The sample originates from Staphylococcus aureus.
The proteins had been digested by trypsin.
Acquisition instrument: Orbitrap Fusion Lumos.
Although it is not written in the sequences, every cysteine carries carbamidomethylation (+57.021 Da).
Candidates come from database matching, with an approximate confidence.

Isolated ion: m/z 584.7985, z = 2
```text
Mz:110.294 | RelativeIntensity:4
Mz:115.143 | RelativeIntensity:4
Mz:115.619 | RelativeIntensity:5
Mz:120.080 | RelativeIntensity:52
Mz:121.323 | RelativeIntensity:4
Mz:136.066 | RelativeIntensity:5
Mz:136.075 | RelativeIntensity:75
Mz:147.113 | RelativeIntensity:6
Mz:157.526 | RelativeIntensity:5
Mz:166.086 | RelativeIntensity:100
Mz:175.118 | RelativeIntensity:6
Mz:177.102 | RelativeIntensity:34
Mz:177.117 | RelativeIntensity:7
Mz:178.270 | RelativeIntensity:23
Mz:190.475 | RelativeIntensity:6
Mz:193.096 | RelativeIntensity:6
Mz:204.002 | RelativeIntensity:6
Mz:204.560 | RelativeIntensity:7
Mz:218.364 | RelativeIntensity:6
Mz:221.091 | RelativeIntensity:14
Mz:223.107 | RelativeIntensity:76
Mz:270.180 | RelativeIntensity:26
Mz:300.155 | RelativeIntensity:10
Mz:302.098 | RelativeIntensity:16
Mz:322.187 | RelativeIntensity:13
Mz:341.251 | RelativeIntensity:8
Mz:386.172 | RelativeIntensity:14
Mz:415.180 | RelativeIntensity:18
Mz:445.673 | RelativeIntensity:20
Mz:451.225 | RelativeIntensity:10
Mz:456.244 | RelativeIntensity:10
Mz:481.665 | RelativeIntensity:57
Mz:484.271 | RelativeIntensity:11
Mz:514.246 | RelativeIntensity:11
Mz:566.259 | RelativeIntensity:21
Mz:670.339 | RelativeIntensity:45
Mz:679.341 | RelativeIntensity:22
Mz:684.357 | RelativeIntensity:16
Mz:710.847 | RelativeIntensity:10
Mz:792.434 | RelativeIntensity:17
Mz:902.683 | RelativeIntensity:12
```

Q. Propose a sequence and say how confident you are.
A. VGLVDADIYGF
Match confidence: almost certain

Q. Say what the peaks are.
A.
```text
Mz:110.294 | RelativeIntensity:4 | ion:unknown
Mz:115.143 | RelativeIntensity:4 | ion:unknown
Mz:115.619 | RelativeIntensity:5 | ion:unknown
Mz:120.080 | RelativeIntensity:52 | ion:F immonium
Mz:121.323 | RelativeIntensity:4 | ion:unknown
Mz:136.066 | RelativeIntensity:5 | ion:unknown
Mz:136.075 | RelativeIntensity:75 | ion:Y immonium
Mz:147.113 | RelativeIntensity:6 | ion:unknown
Mz:157.526 | RelativeIntensity:5 | ion:unknown
Mz:166.086 | RelativeIntensity:100 | ion:y(1)
Mz:175.118 | RelativeIntensity:6 | ion:unknown
Mz:177.102 | RelativeIntensity:34 | ion:unknown
Mz:177.117 | RelativeIntensity:7 | ion:unknown
Mz:178.270 | RelativeIntensity:23 | ion:unknown
Mz:190.475 | RelativeIntensity:6 | ion:unknown
Mz:193.096 | RelativeIntensity:6 | ion:internal YG-CO
Mz:204.002 | RelativeIntensity:6 | ion:unknown
Mz:204.560 | RelativeIntensity:7 | ion:unknown
Mz:218.364 | RelativeIntensity:6 | ion:unknown
Mz:221.091 | RelativeIntensity:14 | ion:internal YG
Mz:223.107 | RelativeIntensity:76 | ion:y(2)
Mz:270.180 | RelativeIntensity:26 | ion:b(3)
Mz:300.155 | RelativeIntensity:10 | ion:internal ADI
Mz:302.098 | RelativeIntensity:16 | ion:internal DAD
Mz:322.187 | RelativeIntensity:13 | ion:unknown
Mz:341.251 | RelativeIntensity:8 | ion:unknown
Mz:386.172 | RelativeIntensity:14 | ion:y(3)
Mz:415.180 | RelativeIntensity:18 | ion:internal DADI
Mz:445.673 | RelativeIntensity:20 | ion:unknown
Mz:451.225 | RelativeIntensity:10 | ion:unknown
Mz:456.244 | RelativeIntensity:10 | ion:unknown
Mz:481.665 | RelativeIntensity:57 | ion:unknown
Mz:484.271 | RelativeIntensity:11 | ion:b(5)
Mz:514.246 | RelativeIntensity:11 | ion:unknown
Mz:566.259 | RelativeIntensity:21 | ion:unknown
Mz:670.339 | RelativeIntensity:45 | ion:b(7)
Mz:679.341 | RelativeIntensity:22 | ion:unknown
Mz:684.357 | RelativeIntensity:16 | ion:unknown
Mz:710.847 | RelativeIntensity:10 | ion:unknown
Mz:792.434 | RelativeIntensity:17 | ion:unknown
Mz:902.683 | RelativeIntensity:12 | ion:unknown
```

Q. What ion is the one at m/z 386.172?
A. The annotation at m/z 386.172 is y(3), which stands for the last 3 residues (YGF), charge 1+.